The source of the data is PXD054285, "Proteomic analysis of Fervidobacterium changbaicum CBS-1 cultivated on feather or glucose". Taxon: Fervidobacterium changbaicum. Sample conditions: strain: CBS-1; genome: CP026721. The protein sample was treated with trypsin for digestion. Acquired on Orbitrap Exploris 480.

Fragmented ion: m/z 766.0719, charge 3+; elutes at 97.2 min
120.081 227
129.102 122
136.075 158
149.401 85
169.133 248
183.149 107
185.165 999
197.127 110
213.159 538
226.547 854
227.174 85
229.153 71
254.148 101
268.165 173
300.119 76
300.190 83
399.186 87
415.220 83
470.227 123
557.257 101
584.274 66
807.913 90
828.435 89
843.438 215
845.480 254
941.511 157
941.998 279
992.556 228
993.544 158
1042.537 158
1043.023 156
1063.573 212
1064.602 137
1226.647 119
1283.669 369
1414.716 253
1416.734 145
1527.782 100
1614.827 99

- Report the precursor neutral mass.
  The neutral mass is 2295.194 Da, from (m/z − 1.00728) × 3.

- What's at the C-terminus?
  It is lysine (K).

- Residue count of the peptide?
  It contains 22 residues.

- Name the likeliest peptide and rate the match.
  - VLSDPVASLMGYAFGGTNKLQK (prob. 99%)

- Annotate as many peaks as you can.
  - y8, 845.480
- y9, 992.556
- y10, 1063.573
- y11, 1226.647
- y12, 1283.669
- y13, 1414.716
- y14, 1527.782
- y15, 1614.827
- y15^2, 807.913
- y16^2, 843.438
- y18^2, 941.511
- y20^2, 1042.537
- b2, 213.159
- b3, 300.190
- b4, 415.220
- y1-H2O, 129.102
- a2, 185.165
- PV-CO internal, 169.133
- PV internal, 197.127
- PVA internal, 268.165
- SDP internal, 300.119
- SDPV internal, 399.186
- imm(F), 120.081
- imm(Y), 136.075